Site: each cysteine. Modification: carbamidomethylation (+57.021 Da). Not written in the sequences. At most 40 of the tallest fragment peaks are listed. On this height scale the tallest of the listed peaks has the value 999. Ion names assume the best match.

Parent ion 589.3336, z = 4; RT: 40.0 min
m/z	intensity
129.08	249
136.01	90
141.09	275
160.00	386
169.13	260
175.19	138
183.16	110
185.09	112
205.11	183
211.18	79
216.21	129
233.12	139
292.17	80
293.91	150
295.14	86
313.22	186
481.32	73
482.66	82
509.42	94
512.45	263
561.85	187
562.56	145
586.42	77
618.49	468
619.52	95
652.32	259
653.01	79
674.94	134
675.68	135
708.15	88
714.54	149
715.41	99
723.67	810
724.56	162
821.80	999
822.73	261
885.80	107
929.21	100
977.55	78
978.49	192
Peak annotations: 175.19 y1 +R, 586.42 y5, 293.91 y5^2, 512.45 y10^2, 561.85 y11^2 +V, 618.49 y12^2 +L, 674.94 y13^2 +I, 821.80 y16^2 +PVP, 885.80 y17^2 +K, 929.21 y18^2 +S, 977.55 y19^2 +P, 652.32 y19^3, 708.15 y21^3 +PA, 233.12 b2 +MT, 313.22 y2-H2O, 481.32 b5-NH3, 205.11 a2, 714.54 b15-H2O^2 or y14-H2O^2, 723.67 y14^2 or b15^2
Best hit: MTPAPSKPVPILVGGHADAALRR - almost certain, 99%
Modifications: none
Elemental formula: C104H176N32O28S
Calculated mass: 2353.3053 Da
Share of listed intensity explained: 59%
Bond coverage: 11 of 22
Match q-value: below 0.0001
Neutral mass: 2353.305 Da
Residues whose order the peaks leave open: M1-T2, P3-A4, P8-P10, G14-D18, A19-R22

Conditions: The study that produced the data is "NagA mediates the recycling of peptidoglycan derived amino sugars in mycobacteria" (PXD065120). The sample was taken from Mycolicibacterium smegmatis. The sample: material: whole cells; medium: Middlebrook 7H9; time: mid-exponential phase (OD600 0.8); genotype: wild type. Cleavage enzyme: trypsin. Spectra from Orbitrap Fusion. Fragment tolerance: 0.5 m/z.